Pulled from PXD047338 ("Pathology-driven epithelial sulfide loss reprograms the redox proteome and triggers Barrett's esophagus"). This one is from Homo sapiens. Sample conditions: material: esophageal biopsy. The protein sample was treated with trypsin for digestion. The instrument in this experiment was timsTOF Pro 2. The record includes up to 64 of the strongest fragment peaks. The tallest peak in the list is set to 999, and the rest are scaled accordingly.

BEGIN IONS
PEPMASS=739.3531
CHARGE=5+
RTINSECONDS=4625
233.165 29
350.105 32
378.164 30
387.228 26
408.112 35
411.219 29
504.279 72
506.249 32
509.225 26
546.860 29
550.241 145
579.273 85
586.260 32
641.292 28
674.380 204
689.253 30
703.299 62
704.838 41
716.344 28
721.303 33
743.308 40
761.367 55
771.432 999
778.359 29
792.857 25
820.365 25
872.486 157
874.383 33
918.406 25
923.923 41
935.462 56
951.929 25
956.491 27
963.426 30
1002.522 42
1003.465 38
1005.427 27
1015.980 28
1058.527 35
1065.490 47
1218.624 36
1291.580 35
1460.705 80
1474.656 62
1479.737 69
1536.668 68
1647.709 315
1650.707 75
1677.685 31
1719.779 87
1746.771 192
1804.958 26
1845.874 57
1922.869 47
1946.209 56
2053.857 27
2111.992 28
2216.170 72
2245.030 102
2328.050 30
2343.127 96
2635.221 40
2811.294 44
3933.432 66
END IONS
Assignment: KNHEEEM[Oxidation]KEFSNQVVGQVNVEM[Dioxidation]DATPGIDLTR
Estimated probability: 0.35
Neutral mass: 3691.729 Da
Fragment annotation:
504.279 y4
674.380 y6
771.432 y7
872.486 y8
1058.527 y10
586.260 b9^2+
703.299 b11^2+
1647.709 b13
1746.771 b14
1845.874 b15
951.929 b16^2+
1015.980 b17^2+
1065.490 b18^2+
2343.127 b20
2635.221 b22
716.344 y13-H2O^2+
2111.992 b18-H2O
350.105 internal M[Dioxidation]DA